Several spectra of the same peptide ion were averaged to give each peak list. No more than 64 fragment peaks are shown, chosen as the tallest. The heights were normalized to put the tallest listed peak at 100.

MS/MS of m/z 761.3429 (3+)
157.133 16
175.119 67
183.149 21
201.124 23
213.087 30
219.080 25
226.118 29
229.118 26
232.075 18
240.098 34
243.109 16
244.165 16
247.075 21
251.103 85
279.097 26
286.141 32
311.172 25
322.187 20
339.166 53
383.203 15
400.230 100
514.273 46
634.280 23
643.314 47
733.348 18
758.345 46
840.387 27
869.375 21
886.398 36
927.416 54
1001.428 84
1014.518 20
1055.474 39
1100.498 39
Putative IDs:
1) DYGGQLVAC[Carbamidomethyl]FAVDQDENPQR (prob. 0.99)
Modifications: carbamidomethylation on C9; Elemental formula: C96H144N28O35S; Cleavages seen: 11 of 19; Residues whose order the peaks leave open: D1-Y2, G3-L6, A8-A11, P18-Q19
Assigned peaks:
157.133 16 n/a
175.119 67 y1+
183.149 21 n/a
201.124 23 n/a
213.087 30 n/a
219.080 25 n/a
226.118 29 int(PQ)
229.118 26 n/a
232.075 18 int(AC[Carbamidomethyl])
240.098 34 n/a
243.109 16 int(GGQ)
244.165 16 n/a
247.075 21 n/a
251.103 85 a2+
279.097 26 b2+
286.141 32 int(AVD)
311.172 25 n/a
322.187 20 n/a
339.166 53 n/a
383.203 15 y3-NH3+
400.230 100 y3+
514.273 46 y4+
634.280 23 b6+
643.314 47 y5+
733.348 18 b7+
758.345 46 y6+
840.387 27 n/a
869.375 21 y7-NH3+
886.398 36 y7+
927.416 54 n/a
1001.428 84 y8+
1014.518 20 n/a
1055.474 39 n/a
1100.498 39 y9+

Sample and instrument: Sample organism: Escherichia coli. The fragments were produced by HCD.